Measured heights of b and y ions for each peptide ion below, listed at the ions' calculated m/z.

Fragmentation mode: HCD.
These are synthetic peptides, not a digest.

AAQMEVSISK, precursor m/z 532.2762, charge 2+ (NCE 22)
- 143.081 24 b2
- 147.113 4 y1
- 234.145 17 y2
- 271.140 40 b3
- 331.690 1 y6++
- 347.229 5 y3
- 397.210 1 y7++
- 402.181 8 b4
- 434.261 29 y4
- 461.239 100 y8++
- 496.758 18 y9++
- 531.223 8 b5
- 533.329 21 y5
- 630.292 8 b6
- 662.372 40 y6
- 717.324 2 b7
- 793.412 88 y7
- 830.408 1 b8
- 917.440 2 b9
- 921.471 32 y8
- 992.508 2 y9

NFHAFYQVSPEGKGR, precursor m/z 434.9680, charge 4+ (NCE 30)
- 175.119 8 y1
- 209.132 4 y4++
- 232.140 7 y2
- 244.133 1 y7+++
- 273.653 1 y5++
- 322.180 100 y6++
- 360.235 1 y3
- 365.696 65 y7++
- 399.178 10 b3
- 415.230 16 y8++
- 417.257 33 y4
- 470.215 16 b4
- 479.259 4 y9++
- 546.299 22 y5
- 560.791 1 y10++
- 617.283 29 b5
- 643.352 48 y6
- 730.384 21 y7
- 780.346 10 b6
- 829.453 4 y8
- 908.405 4 b7

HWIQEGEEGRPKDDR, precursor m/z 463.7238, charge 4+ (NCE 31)
- 175.119 52 y1
- 283.148 15 b4++
- 290.146 72 y2
- 324.146 55 b2
- 347.669 7 b5++
- 386.855 17 y10+++
- 422.225 38 y7++
- 437.230 71 b3
- 486.746 86 y8++
- 510.250 9 y13+++
- 533.268 20 y4
- 551.268 54 y9++
- 565.288 41 b4
- 579.779 100 y10++
- 630.321 16 y5
- 644.300 57 y11++
- 751.352 11 b6

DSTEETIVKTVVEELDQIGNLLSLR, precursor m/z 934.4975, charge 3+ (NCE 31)
- 175.119 13 y1
- 203.066 1 b2
- 288.203 6 y2
- 304.114 1 b3
- 375.235 33 y3
- 433.157 3 b4
- 488.319 17 y4
- 507.309 1 y9++
- 552.775 2 b10++
- 562.199 4 b5
- 601.403 7 y5
- 602.309 1 b11++
- 651.843 1 b12++
- 663.247 6 b6
- 715.446 11 y6
- 772.468 100 y7
- 776.331 6 b7
- 780.886 3 b14++
- 837.428 1 b15++
- 875.399 6 b8
- 885.552 29 y8
- 894.941 1 b16++
- 958.970 1 b17++
- 964.047 1 y17++
- 1003.494 1 b9
- 1013.610 19 y9
- 1104.542 6 b10
- 1120.647 1 y20++
- 1128.637 26 y10
- 1157.587 3 b21++
- 1203.610 5 b11
- 1241.721 7 y11
- 1302.679 6 b12
- 1370.764 5 y12
- 1431.721 3 b13
- 1499.806 4 y13
- 1560.764 4 b14
- 1598.875 2 y14
- 1673.848 1 b15
- 1916.933 1 b17

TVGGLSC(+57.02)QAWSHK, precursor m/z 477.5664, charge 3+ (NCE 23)
- 147.113 1 y1
- 201.123 16 b2
- 258.145 1 b3
- 284.172 1 y2
- 315.166 1 b4
- 371.204 2 y3
- 458.708 1 y7++
- 502.224 4 y8++
- 557.283 2 y4
- 558.766 2 y9++
- 587.277 3 y10++
- 615.788 100 y11++
- 628.320 2 y5
- 665.322 4 y12++
- 756.379 1 y6
- 916.409 1 y7
- 1003.441 1 y8

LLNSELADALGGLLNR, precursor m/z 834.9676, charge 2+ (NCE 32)
- 175.119 8 y1
- 227.175 26 b2
- 289.162 13 y2
- 341.218 17 b3
- 402.246 13 y3
- 428.250 6 b4
- 515.330 4 y4
- 557.293 15 b5
- 572.352 19 y5
- 629.373 73 y6
- 670.377 4 b6
- 741.414 3 b7
- 742.457 39 y7
- 813.494 54 y8
- 856.441 4 b8
- 927.478 3 b9
- 928.521 72 y9
- 999.558 100 y10
- 1112.642 74 y11
- 1241.685 22 y12
- 1328.717 29 y13
- 1442.760 28 y14

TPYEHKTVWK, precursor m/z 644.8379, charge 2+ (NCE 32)
- 147.113 46 y1
- 199.108 23 b2
- 333.192 54 y2
- 362.171 15 b3
- 378.687 2 b6++
- 399.735 12 y6++
- 432.261 8 y3
- 464.256 4 y7++
- 478.745 2 b8++
- 491.214 13 b4
- 533.308 22 y4
- 545.788 35 y8++
- 571.785 14 b9++
- 594.314 100 y9++
- 628.273 10 b5
- 661.403 22 y5
- 756.367 14 b6
- 798.462 36 y6
- 857.415 8 b7
- 927.505 28 y7
- 956.484 16 b8
- 1090.568 34 y8
- 1142.563 11 b9
- 1187.621 4 y9

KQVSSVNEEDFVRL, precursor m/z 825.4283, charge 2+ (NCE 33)
- 132.102 2 y1
- 257.161 34 b2
- 288.203 21 y2
- 356.229 43 b3
- 387.271 9 y3
- 443.261 12 b4
- 530.293 8 b5
- 534.340 75 y4
- 629.362 8 b6
- 649.367 27 y5
- 743.405 4 b7
- 759.881 7 b13++
- 778.409 25 y6
- 872.447 3 b8
- 907.452 21 y7
- 1021.495 57 y8
- 1116.517 7 b10
- 1120.563 25 y9
- 1207.595 39 y10
- 1263.585 3 b11
- 1294.627 100 y11
- 1393.696 72 y12
- 1521.754 12 y13

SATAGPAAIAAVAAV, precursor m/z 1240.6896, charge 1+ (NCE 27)
- 260.124 2 b3
- 331.161 3 b4
- 388.183 5 b5
- 485.235 3 b6
- 556.273 21 b7
- 614.387 4 y7
- 627.310 100 b8
- 740.394 88 b9
- 811.431 78 b10
- 853.514 8 y10
- 882.468 98 b11
- 981.536 89 b12
- 1052.573 51 b13
- 1123.611 22 b14

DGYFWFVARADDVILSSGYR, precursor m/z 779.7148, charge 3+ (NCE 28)
- 173.056 1 b2
- 175.119 4 y1
- 336.119 53 b3
- 338.182 1 y2
- 341.680 3 y6++
- 395.204 8 y3
- 398.222 1 y7++
- 482.236 17 y4
- 483.187 14 b4
- 569.268 54 y5
- 571.775 1 b9++
- 669.267 9 b5
- 676.352 12 y12++
- 682.352 61 y6
- 711.870 24 y13++
- 722.320 14 b12++
- 761.405 37 y14++
- 771.854 6 b13++
- 795.436 31 y7
- 816.335 5 b6
- 828.396 1 b14++
- 834.939 90 y15++
- 894.504 6 y8
- 915.404 3 b7
- 927.979 100 y16++
- 1001.513 56 y17++
- 1009.531 5 y9
- 1083.044 3 y18++
- 1124.558 1 y10
- 1142.542 1 b9
- 1195.595 3 y11
- 1328.606 1 b11
- 1443.633 10 b12
- 1542.701 8 b13